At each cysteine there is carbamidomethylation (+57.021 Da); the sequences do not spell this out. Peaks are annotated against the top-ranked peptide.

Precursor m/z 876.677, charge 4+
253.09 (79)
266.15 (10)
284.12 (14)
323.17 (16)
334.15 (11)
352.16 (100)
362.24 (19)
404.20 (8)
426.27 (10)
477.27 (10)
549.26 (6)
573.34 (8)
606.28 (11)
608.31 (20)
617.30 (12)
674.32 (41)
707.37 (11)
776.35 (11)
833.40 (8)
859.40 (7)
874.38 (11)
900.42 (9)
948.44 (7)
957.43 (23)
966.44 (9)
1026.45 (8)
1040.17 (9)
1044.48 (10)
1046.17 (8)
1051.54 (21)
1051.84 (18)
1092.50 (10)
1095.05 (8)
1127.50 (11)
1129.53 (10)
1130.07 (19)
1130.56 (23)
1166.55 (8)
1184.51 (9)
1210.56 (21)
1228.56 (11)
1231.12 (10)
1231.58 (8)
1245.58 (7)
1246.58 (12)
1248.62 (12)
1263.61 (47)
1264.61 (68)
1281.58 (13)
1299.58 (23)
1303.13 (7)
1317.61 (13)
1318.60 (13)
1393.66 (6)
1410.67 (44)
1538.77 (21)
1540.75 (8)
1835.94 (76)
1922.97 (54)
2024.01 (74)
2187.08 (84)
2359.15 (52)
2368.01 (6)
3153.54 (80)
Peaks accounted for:
362.24: y(3)
477.27: y(4)
608.31: y(5)
707.37: y(6)
1166.55: y(10)
1263.61: y(11)
1410.67: y(12)
1538.77: y(13)
1835.94: y(16)
1922.97: y(17)
2024.01: y(18)
2187.08: y(19)
2359.15: y(21)
253.09: b(2)
352.16: b(3)
617.30: b(6)
674.32: b(7)
900.42: b(9)
957.43: b(10)
1044.48: b(11)
1246.58: b(13)
1317.61: b(14)
1245.58: y(11)-H2O
1393.66: y(12)-NH3
334.15: b(3)-H2O
1026.45: b(11)-H2O
1127.50: b(12)-H2O
1228.56: b(13)-H2O
1299.58: b(14)-H2O
266.15: internal PPA
284.12: internal GPE
323.17: internal PPAG
426.27: internal PTVK
549.26: internal PPAGPE
573.34: internal PTVKF
1264.61: y(11) isotope
Peptide call: DHVPPAGPEGSTTAYTSPTVKFPDGTWVMDSKK
Assignment confidence: 99%
Next best: none
Cleavages seen: 21 of 32
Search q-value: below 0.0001
Observed mass: 3502.679 Da
Order not shown by the fragments: D1-H2, P4-A6, P8-E9, P18-V20, D24-W27, S31-K33

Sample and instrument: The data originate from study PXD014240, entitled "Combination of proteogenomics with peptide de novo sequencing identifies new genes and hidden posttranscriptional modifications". Organism(s): Sordaria macrospora. Sample conditions: strain: R19027 (wild type); genotype: wild type; genome: PRJNA391581; material: mycelium; time: 7 days; medium: BMM liquid medium; method: trypsin digestion, pH 8. Protease for the digest: trypsin.